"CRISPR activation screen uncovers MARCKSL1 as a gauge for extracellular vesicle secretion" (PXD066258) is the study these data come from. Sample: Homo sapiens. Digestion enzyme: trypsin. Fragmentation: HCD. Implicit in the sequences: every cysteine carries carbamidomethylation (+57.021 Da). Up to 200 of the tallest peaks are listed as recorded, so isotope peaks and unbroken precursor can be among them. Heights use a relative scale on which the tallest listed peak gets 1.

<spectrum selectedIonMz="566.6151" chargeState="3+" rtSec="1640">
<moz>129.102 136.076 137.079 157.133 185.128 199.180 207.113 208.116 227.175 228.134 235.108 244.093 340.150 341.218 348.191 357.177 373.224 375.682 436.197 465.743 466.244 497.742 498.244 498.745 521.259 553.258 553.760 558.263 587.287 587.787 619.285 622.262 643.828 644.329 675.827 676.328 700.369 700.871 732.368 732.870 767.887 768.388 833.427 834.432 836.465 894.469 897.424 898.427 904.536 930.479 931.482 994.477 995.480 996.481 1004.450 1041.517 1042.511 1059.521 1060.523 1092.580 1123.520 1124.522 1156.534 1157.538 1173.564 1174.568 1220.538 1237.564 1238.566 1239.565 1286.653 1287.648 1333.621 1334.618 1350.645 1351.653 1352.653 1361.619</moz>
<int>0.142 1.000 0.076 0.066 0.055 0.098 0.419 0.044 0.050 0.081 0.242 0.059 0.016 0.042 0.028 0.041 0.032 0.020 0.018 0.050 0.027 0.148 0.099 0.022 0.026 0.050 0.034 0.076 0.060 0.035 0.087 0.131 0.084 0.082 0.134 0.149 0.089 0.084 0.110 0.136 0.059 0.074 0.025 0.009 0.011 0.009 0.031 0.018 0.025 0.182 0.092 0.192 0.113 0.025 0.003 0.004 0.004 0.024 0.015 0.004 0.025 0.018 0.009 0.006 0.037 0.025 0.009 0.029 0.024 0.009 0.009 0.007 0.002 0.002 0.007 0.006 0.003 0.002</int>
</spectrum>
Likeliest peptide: YAILNEPFKGEM(ox)NR - 0.99
Modifications: oxidation on M12
Formula: C75H116N20O23S
Monoisotopic mass: 1696.8243 Da
Precursor mass error: -0.5 ppm
Organism: Homo sapiens
Neutral mass: 1696.823 Da
Ions assigned: 136.08 (immonium Y); 137.08 (immonium Y M+1); 157.13 (AI-CO internal); 185.13 (AI internal); 199.18 (IL-CO internal); 207.11 (a2); 208.12 (a2 M+1); 227.18 (IL internal); 228.13 (LN internal); 235.11 (b2); 244.09 (NE internal); 341.22 (ILN internal); 348.19 (b3); 357.18 (LNE internal); 373.22 (PFK internal); 375.68 (y6++); 436.20 (y3); 465.74 (y8-CH4SO++); 466.24 (y8-CH4SO++ M+1); 497.74 (y8++); 498.24 (y8++ M+1); 498.75 (y8++ M+2); 553.26 (y9-H2O++); 553.76 (y9-H2O++ M+1); 558.26 (y5-CH4SO); 587.29 (y10-CH4SO++); 587.79 (y10-CH4SO++ M+1); 619.29 (y10++); 622.26 (y5); 643.83 (y11-CH4SO++); 644.33 (y11-CH4SO++ M+1); 675.83 (y11++); 676.33 (y11++ M+1); 700.37 (y12-CH4SO++); 700.87 (y12-CH4SO++ M+1); 732.37 (y12++); 732.87 (y12++ M+1); 767.89 (y13++); 768.39 (y13++ M+1); 833.43 (y7-CH4SO); 834.43 (y7-CH4SO M+1); 897.42 (y7); 898.43 (y7 M+1); 930.48 (b8-H2O); 931.48 (b8-H2O M+1); 994.48 (y8); 995.48 (y8 M+1); 996.48 (y8 M+2); 1059.52 (y9-CH4SO); 1060.52 (y9-CH4SO M+1); 1123.52 (y9); 1124.52 (y9 M+1); 1173.56 (y10-CH4SO); 1174.57 (y10-CH4SO M+1); 1220.54 (y10-NH3); 1237.56 (y10); 1238.57 (y10 M+1); 1239.57 (y10 M+2); 1286.65 (y11-CH4SO); 1287.65 (y11-CH4SO M+1); 1333.62 (y11-NH3); 1334.62 (y11-NH3 M+1); 1350.65 (y11); 1351.65 (y11 M+1); 1352.65 (y11 M+2)